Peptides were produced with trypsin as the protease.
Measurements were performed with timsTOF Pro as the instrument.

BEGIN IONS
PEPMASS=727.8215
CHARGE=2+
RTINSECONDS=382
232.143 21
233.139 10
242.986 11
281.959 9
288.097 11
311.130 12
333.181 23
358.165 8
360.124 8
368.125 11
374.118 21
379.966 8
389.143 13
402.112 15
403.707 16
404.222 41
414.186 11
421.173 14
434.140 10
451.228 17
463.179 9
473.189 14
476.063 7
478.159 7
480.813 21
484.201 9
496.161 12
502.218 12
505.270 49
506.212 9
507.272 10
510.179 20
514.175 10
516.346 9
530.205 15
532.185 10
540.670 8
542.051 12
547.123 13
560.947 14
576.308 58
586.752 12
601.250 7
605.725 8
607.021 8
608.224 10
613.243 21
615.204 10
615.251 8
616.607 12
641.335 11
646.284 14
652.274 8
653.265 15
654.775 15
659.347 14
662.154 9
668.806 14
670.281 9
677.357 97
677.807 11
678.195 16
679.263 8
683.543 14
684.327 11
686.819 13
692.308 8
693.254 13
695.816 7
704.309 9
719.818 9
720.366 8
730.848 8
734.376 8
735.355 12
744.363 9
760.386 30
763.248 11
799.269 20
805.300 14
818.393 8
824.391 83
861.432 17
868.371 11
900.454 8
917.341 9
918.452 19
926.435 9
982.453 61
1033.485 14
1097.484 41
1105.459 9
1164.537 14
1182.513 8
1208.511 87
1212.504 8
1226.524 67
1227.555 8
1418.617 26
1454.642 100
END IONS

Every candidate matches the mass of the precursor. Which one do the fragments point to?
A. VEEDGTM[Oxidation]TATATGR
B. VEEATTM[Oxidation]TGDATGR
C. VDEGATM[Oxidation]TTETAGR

The answer is A, VEEDGTM[Oxidation]TATATGR.

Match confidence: confident, 99%
Annotation:
232.143 y2
358.165 b3
374.118 int. EED
404.222 y4
421.173 int. TM[Oxidation]TA
473.189 b4
505.270 y5
530.205 b5
576.308 y6
613.243 b6-H2O
659.347 y7-H2O
677.357 y7
824.391 y8
982.453 y10
1033.485 y11-CH4SO
1097.484 y11
1208.511 y12-H2O
1226.524 y12
1454.642 parent